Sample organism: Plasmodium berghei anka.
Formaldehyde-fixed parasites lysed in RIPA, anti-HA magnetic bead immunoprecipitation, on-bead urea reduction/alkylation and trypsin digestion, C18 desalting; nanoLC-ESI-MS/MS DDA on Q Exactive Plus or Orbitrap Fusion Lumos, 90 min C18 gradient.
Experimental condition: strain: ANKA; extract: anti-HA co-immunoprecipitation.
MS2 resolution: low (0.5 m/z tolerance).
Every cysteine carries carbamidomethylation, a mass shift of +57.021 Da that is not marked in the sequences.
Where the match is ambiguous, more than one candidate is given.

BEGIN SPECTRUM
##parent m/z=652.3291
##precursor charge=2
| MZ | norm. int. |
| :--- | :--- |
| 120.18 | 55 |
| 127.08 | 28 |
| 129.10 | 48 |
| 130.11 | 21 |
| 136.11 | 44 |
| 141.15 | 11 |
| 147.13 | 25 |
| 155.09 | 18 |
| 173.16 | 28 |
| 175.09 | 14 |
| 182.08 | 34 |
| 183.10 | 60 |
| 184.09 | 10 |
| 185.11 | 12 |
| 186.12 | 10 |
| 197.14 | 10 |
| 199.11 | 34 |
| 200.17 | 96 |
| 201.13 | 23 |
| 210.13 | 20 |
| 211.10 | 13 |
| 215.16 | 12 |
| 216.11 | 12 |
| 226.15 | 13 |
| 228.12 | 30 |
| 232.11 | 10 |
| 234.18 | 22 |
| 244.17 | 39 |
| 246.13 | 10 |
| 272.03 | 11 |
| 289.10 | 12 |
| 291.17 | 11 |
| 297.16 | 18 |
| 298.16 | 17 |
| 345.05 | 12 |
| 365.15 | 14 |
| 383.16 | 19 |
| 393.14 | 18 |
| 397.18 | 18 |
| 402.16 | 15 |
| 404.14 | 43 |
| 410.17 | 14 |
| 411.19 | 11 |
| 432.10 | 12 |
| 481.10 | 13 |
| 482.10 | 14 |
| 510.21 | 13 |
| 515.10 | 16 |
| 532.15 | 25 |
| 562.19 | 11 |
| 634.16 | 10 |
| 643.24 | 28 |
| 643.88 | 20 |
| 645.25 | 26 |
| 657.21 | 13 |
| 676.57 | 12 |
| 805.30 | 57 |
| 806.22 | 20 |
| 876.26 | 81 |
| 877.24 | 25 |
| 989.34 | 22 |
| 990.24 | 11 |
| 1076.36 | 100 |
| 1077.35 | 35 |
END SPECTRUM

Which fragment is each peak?
ion	m/z
y1 +K	147.13
y2 +P	244.17
y3 +C	404.14
y4 +Q	532.15
y5 +I	645.25
y6 +C	805.30
y7 +A	876.26
y8 +L	989.34
y9 +S	1076.36
b2 +QV	228.12
y1-H2O	129.10
y2-H2O	226.15
y4-NH3	515.10
b2-H2O	210.13
b3-H2O	297.16
b4-H2O	410.17
b5-NH3	482.10
a2	200.17
prec-H2O^2	643.24
y6 13C	806.22
y7 13C	877.24
y8 13C	990.24
y9 13C	1077.35

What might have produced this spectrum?
QVSLACIQCPK, secure, 99%

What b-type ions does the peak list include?
b2.

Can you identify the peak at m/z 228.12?
You are looking at b2 at m/z 228.12, which corresponds to the first 2 residues (QV), charge 1+.

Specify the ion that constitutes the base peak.
The peak at m/z 1076.36 is y9: the last 9 residues (SLACIQCPK), charge 1+.